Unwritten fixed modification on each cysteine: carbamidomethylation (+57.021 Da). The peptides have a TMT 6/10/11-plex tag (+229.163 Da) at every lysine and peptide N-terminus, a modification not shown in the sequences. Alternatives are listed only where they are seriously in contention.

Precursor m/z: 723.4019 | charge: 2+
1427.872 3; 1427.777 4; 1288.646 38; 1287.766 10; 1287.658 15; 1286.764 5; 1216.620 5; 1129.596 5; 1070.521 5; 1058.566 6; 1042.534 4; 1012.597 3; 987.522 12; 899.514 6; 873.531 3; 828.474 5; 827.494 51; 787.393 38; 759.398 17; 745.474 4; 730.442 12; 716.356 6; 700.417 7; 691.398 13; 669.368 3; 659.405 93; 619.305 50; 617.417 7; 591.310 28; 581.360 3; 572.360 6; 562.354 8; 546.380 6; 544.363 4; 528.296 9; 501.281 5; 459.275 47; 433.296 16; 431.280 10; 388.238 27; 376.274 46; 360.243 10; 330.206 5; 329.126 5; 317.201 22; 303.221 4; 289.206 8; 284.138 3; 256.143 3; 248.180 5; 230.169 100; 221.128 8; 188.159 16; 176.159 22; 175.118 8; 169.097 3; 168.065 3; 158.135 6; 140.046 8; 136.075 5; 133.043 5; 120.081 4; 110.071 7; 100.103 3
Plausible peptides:
1. SAACPAPWK	confident, 99%
Elemental formula: C60[13C]8H106N14[15N]2O16S
Bond coverage: 8 of 8
Protein match: WAP domain-containing protein (NEMVEDRAFT_v1g113727, A7SCV5)
Organism: Nematostella vectensis
Order not shown by the fragments: none
Matched peaks:
1427.872 3 <unassigned>; 1427.777 4 <unassigned>; 1288.646 38 <unassigned>; 1287.766 10 <unassigned>; 1287.658 15 <unassigned>; 1286.764 5 <unassigned>; 1216.620 5 <unassigned>; 1129.596 5 <y(8)>; 1070.521 5 <b(8)>; 1058.566 6 <y(7)>; 1042.534 4 <a(8)>; 1012.597 3 <unassigned>; 987.522 12 <y(6)>; 899.514 6 <unassigned>; 873.531 3 <unassigned>; 828.474 5 <unassigned>; 827.494 51 <y(5)>; 787.393 38 <b(6)>; 759.398 17 <a(6)>; 745.474 4 <unassigned>; 730.442 12 <y(4)>; 716.356 6 <b(5)>; 700.417 7 <unassigned>; 691.398 13 <unassigned>; 669.368 3 <unassigned>; 659.405 93 <y(3)>; 619.305 50 <b(4)>; 617.417 7 <unassigned>; 591.310 28 <a(4)>; 581.360 3 <unassigned>; 572.360 6 <unassigned>; 562.354 8 <y(2)>; 546.380 6 <unassigned>; 544.363 4 <unassigned>; 528.296 9 <unassigned>; 501.281 5 <unassigned>; 459.275 47 <b(3)>; 433.296 16 <unassigned>; 431.280 10 <a(3)>; 388.238 27 <b(2)>; 376.274 46 <y(1)>; 360.243 10 <a(2)>; 330.206 5 <unassigned>; 329.126 5 <int ACP>; 317.201 22 <b(1)>; 303.221 4 <unassigned>; 289.206 8 <a(1)>; 284.138 3 <int PW>; 256.143 3 <int PW-CO>; 248.180 5 <unassigned>; 230.169 100 <whole tag>; 221.128 8 <unassigned>; 188.159 16 <unassigned>; 176.159 22 <unassigned>; 175.118 8 <unassigned>; 169.097 3 <int PA>; 168.065 3 <unassigned>; 158.135 6 <unassigned>; 140.046 8 <unassigned>; 136.075 5 <unassigned>; 133.043 5 <imm. C(cam)>; 120.081 4 <unassigned>; 110.071 7 <unassigned>; 100.103 3 <unassigned>

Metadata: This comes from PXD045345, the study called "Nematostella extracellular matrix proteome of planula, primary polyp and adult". Sample species: Nematostella vectensis. Protein digestion was performed with trypsin. Tandem mass spectra were obtained on Q Exactive.